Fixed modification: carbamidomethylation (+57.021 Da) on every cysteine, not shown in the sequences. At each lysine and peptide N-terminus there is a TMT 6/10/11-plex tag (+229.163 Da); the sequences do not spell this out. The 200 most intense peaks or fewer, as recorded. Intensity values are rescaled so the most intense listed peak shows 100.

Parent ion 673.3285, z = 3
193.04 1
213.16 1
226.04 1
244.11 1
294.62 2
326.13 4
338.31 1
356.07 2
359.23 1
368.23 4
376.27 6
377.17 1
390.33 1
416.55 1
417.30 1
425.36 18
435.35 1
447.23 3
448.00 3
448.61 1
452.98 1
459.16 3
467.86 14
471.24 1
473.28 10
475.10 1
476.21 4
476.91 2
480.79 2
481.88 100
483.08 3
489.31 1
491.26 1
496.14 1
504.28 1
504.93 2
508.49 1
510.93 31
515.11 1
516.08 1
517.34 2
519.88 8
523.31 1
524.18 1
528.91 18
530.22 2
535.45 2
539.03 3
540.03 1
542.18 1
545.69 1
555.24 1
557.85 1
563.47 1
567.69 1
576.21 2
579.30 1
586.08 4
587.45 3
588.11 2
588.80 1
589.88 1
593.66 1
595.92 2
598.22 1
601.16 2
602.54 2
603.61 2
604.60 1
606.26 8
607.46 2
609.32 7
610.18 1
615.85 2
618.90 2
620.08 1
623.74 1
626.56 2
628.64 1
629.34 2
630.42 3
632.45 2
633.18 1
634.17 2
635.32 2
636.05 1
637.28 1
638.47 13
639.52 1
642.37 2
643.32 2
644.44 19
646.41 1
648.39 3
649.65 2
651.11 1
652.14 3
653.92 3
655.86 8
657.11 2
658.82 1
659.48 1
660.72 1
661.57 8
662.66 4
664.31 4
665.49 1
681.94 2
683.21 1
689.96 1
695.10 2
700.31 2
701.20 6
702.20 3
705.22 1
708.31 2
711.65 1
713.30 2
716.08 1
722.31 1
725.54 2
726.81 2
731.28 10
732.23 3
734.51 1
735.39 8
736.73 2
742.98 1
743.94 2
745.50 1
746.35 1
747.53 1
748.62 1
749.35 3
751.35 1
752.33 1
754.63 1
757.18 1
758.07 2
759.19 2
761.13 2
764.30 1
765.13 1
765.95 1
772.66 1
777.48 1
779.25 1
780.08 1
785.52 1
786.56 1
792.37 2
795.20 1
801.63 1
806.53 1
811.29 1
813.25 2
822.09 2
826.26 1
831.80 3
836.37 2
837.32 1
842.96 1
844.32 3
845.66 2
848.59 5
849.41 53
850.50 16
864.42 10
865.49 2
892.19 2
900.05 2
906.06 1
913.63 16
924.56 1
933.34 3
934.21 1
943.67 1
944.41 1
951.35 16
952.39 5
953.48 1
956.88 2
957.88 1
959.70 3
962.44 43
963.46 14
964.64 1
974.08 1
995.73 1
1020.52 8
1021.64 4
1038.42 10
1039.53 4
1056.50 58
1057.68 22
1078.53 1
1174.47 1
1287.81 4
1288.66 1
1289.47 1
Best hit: FASAENIPDLPYDYSS
Probability: 99%
PTMs: only the fixed ones; Formula: C89[13C]4H133N18[15N]O31; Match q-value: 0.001; Source protein: Biotin--protein ligase (HLCS, P50747); Location: 122-137
Fragment ions: 356.07 y3, 425.36 b6++, 481.88 b7++, 517.34 b3-H2O, 519.88 y9-H2O++, 606.26 b4, 607.46 b4 isotope, 644.44 b10++, 731.28 y6, 732.23 y6 isotope, 735.39 b5, 844.32 y7, 849.41 b6, 850.50 b6 isotope, 913.63 b14++, 962.44 b7, 963.46 b7 isotope, 1038.42 y9-H2O, 1039.53 y9-H2O isotope, 1056.50 y9, 1057.68 y9 isotope, 1287.81 b10, 1288.66 b10 isotope

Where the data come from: Material from Homo sapiens was analysed. Experimental condition: material: cells (streptavidin-enriched proximity-labeled proteins); genotype: doxycycline-inducible AT1R-APEX overexpression; extract: biotin-streptavidin enrichment; method: TMT multiplexed labeling, Orbitrap. Protein digestion was performed with trypsin. Fragment ions were generated by CID. MS2 resolution: low (0.5 m/z tolerance).